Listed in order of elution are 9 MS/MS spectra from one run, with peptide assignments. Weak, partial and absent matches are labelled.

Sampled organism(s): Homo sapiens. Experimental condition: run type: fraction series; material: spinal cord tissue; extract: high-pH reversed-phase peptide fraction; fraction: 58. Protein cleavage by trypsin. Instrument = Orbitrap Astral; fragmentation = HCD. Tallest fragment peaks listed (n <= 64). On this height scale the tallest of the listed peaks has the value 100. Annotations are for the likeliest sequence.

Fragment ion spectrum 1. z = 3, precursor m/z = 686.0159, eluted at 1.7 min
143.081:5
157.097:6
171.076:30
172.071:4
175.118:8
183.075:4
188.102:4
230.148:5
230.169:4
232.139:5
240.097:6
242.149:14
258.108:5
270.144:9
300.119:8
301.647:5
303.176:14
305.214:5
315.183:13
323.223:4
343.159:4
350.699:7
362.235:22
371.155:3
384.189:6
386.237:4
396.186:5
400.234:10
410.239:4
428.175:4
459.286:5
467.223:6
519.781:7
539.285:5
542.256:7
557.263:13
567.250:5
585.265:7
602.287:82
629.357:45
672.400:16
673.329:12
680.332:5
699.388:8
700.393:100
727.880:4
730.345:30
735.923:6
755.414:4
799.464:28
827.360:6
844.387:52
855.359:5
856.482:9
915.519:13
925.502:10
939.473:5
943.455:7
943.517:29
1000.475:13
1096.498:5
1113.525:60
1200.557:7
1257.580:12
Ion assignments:
- y1, 175.12
- y2, 232.14
- y3, 303.18
- y6, 602.29
- y6++, 301.65
- y7, 673.33
- y8, 730.35
- y9, 844.39
- y10, 943.46
- y11, 1000.48
- y12, 1113.53
- y12++, 557.26
- y13, 1200.56
- y14, 1257.58
- b1, 362.24
- b2, 459.29
- b4, 629.36
- b5, 700.39
- b6, 799.46
- b7, 856.48
- b8, 943.52
- y6-NH3, 585.27
- y9-NH3, 827.36
- y12-NH3, 1096.50
- b8-H2O, 925.50
- a5, 672.40
- a8, 915.52
- int P[Oxidation]G-CO, 143.08
- int VG, 157.10
- int P[Oxidation]G, 171.08
- int NG, 172.07
- int GSP[Oxidation]-H2O, 240.10
- int GSP[Oxidation], 258.11
- int P[Oxidation]GV, 270.14
- int P[Oxidation]GE, 300.12
- int AP[Oxidation]GE, 371.16
- int P[Oxidation]GVN, 384.19
- int P[Oxidation]GEAG, 428.18
- whole tag, 305.21
Leading candidate: [TMTpro]-GPP[Oxidation]GAVGSP[Oxidation]GVNGAP[Oxidation]GEAGR, 75%

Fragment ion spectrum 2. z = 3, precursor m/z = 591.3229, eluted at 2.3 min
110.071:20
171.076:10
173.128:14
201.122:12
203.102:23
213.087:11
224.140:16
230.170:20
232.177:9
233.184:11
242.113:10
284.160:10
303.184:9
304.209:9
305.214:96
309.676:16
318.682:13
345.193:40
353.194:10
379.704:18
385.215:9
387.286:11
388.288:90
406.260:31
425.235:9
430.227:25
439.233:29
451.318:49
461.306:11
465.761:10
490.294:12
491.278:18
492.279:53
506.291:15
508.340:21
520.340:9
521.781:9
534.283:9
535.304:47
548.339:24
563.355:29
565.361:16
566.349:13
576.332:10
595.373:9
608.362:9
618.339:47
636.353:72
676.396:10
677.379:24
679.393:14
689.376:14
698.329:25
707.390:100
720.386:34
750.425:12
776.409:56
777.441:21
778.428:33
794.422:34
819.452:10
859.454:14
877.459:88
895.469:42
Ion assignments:
- y1, 451.32
- y2, 548.34
- y3, 677.38
- y4, 778.43
- b1, 406.26
- b2, 535.30
- b3, 636.35
- b4, 707.39
- b5, 794.42
- b6, 895.47
- b3-H2O, 618.34
- b4-H2O, 689.38
- b5-H2O, 776.41
- b6-H2O, 877.46
- a3, 608.36
- a4, 679.39
- int TV-CO, 173.13
- int TV, 201.12
- whole tag, 305.21
Leading candidate: [TMTpro]-TETASTVTEN[Ammonia-loss]K[TMTpro], 50%

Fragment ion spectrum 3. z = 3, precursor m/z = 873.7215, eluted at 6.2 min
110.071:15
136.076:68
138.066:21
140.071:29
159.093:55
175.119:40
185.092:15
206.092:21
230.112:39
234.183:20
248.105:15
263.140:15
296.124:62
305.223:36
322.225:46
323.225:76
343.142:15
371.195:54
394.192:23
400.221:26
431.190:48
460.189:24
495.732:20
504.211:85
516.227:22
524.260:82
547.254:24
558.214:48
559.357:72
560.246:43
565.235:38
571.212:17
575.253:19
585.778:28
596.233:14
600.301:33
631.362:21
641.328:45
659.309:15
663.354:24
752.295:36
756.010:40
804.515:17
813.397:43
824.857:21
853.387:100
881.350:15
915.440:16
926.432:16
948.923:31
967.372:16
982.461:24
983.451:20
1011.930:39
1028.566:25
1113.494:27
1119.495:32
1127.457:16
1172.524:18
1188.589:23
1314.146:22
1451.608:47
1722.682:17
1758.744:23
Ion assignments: none
Leading candidate: no peptide assigned

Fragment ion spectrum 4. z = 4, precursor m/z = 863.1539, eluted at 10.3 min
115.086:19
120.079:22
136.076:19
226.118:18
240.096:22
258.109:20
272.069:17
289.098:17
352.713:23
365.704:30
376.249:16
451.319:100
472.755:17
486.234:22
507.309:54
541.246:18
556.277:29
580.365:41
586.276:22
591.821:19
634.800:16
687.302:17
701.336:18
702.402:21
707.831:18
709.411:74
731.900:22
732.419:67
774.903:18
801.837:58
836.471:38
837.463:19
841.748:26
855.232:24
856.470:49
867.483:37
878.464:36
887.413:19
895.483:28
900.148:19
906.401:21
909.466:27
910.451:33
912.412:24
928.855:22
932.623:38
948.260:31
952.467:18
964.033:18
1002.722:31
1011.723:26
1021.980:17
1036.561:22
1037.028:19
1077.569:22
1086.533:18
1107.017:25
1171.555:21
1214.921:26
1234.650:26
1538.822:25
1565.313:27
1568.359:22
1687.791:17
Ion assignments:
- y1, 451.32
- y2, 580.37
- y3, 709.41
- y4, 856.47
- y12++, 952.47
- b2, 507.31
- b4, 732.42
- b5, 895.48
- b7, 1171.56
- b5-NH3, 878.46
- a5, 867.48
- Imm-F, 120.08
- Imm-Y, 136.08
Leading candidate: [TMTpro]-TTPQYM[Oxidation]ENMEQVFEQC[Carbamidomethyl]QQFEEK[TMTpro] with an M+1 precursor, 85%

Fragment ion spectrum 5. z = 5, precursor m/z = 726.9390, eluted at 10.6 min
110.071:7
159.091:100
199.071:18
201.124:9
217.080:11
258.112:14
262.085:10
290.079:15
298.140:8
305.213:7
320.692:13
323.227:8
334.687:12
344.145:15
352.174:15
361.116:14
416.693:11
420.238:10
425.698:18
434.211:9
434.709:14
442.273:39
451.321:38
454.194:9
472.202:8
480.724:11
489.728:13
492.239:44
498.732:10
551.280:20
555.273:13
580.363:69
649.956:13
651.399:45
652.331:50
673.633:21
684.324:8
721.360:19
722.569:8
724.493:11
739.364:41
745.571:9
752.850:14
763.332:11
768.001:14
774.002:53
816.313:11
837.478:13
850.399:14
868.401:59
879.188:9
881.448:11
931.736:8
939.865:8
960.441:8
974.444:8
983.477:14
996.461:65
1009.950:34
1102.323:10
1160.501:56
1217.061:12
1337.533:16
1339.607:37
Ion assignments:
- y1, 451.32
- y2, 580.36
- y3, 651.40
- y4, 837.48
- b1, 442.27
- b3++, 334.69
- b6, 983.48
- b6++, 492.24
- b10++, 684.32
- b11++, 752.85
- b14++, 974.44
- b14+++, 649.96
- b15++, 1009.95
- b15+++, 673.63
- b17++, 1160.50
- b17+++, 774.00
- b18++, 1217.06
- b21+++, 931.74
- int C[Carbamidomethyl]E-CO, 262.09
- int C[Carbamidomethyl]E, 290.08
- int PEA, 298.14
- int C[Carbamidomethyl]EA, 361.12
- int PWC[Carbamidomethyl]AWD, 816.31
- Imm-H, 110.07
- Imm-W, 159.09
- whole tag, 305.21
Leading candidate: [TMTpro]-HPEAEDPSAEHPWC[Carbamidomethyl]AWDIC[Carbamidomethyl]EAWAEK[TMTpro] with an M+1 precursor, 99%

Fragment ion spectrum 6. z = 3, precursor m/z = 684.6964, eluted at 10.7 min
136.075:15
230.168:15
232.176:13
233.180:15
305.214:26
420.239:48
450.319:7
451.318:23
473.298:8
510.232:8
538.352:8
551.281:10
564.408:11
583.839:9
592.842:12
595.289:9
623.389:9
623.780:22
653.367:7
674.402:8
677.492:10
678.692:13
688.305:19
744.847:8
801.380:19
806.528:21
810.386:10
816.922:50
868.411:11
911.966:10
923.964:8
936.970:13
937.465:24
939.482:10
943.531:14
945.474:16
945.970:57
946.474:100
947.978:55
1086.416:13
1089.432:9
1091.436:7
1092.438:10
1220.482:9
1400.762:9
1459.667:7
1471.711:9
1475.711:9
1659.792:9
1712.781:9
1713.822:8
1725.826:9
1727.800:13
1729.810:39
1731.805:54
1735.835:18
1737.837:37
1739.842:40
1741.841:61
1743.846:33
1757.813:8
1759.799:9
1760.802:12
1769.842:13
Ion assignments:
- y1, 451.32
- y2, 564.41
- y3, 677.49
- y4, 806.53
- y5, 943.53
- y7++, 592.84
- y9, 1400.76
- y11++, 816.92
- b1, 420.24
- b2, 551.28
- b5, 868.41
- y7-H2O++, 583.84
- p-H2O+++, 678.69
- whole tag, 305.21
Leading candidate: [TMTpro]-DMTSEQLDEILK[TMTpro], carrying a sodium ion in place of a proton (+21.982 Da) at an undetermined site, 90%

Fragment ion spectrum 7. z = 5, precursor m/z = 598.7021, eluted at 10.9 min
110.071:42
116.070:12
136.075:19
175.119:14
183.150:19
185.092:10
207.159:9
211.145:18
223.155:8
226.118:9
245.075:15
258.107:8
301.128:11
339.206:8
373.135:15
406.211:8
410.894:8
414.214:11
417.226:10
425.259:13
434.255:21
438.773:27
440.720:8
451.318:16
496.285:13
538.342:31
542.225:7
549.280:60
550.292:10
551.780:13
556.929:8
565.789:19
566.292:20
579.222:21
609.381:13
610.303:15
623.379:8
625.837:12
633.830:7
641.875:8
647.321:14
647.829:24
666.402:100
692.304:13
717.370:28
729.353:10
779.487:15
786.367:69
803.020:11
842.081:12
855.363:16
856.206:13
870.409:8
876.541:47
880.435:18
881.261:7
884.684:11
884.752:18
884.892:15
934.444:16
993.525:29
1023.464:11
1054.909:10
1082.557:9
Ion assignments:
- y1, 175.12
- y3, 425.26
- y4, 538.34
- y5, 609.38
- y6, 666.40
- y7, 779.49
- y8, 876.54
- y8++, 438.77
- y9++, 496.29
- b1, 434.26
- b2, 549.28
- b4, 717.37
- b5, 880.44
- b6, 993.53
- b7++, 565.79
- b8++, 647.32
- b10++, 786.37
- b12++, 870.41
- b14++, 934.44
- int PL-CO, 183.15
- int PL, 211.15
- int PAG, 226.12
- int ED, 245.08
- int GAE, 258.11
- int HY, 301.13
- int GAED, 373.14
- int YLH, 414.21
- Imm-H, 110.07
- Imm-Y, 136.08
- b7++ 13C, 566.29
Leading candidate: [TMTpro]-EDPAYLHYYDPAGAEDPLGAIHLR with an M+2 precursor, 99%

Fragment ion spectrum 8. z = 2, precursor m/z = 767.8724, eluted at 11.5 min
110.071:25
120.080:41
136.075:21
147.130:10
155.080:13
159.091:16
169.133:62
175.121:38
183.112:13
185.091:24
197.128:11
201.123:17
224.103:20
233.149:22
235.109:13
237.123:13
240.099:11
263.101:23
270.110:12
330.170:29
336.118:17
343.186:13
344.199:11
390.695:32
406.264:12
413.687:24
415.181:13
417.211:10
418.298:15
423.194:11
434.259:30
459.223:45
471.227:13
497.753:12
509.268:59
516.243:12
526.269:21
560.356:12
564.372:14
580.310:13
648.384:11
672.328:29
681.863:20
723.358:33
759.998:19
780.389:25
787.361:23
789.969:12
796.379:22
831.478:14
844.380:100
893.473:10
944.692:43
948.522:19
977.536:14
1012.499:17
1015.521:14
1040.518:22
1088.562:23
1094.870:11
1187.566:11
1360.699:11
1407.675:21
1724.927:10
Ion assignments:
- y2, 233.15
- b2, 509.27
- b3, 672.33
- b4, 787.36
- b5, 844.38
- b7, 1040.52
- b8, 1187.57
- y3-H2O, 330.17
- b4-CH4SO, 723.36
- a7, 1012.50
- int DGP, 270.11
- int YDG, 336.12
- int PVFD, 459.22
- Imm-F, 120.08
- Imm-Y, 136.08
Leading candidate: [TMTpro]-GM[Oxidation]YDGPVFDLT, 99%

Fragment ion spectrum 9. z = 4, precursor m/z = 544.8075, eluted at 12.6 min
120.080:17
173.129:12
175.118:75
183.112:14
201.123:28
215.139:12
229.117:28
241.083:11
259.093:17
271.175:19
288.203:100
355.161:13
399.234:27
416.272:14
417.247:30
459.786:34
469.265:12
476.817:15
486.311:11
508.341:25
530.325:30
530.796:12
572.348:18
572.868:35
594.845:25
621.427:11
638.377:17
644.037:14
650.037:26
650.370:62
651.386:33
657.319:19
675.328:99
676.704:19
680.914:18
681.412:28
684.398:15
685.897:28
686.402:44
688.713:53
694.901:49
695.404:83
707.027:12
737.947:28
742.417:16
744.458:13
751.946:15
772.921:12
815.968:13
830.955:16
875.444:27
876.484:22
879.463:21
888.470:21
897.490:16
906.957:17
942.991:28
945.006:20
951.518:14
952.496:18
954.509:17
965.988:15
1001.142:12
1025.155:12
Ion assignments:
- y1, 175.12
- y2, 288.20
- y3, 417.25
- y5, 675.33
- y7, 875.44
- y13+++, 650.04
- b2, 229.12
- b6++, 530.33
- b8++, 651.39
- b9++, 694.90
- b11++, 815.97
- b13++, 945.01
- y2-NH3, 271.18
- y3-H2O, 399.23
- y5-H2O, 657.32
- b9-H2O++, 685.90
- a2, 201.12
- int EE-H2O, 241.08
- int EE, 259.09
- b9-H2O++ 13C, 686.40
Leading candidate: LDLERK[TMTpro]IESLEEEIR, 99%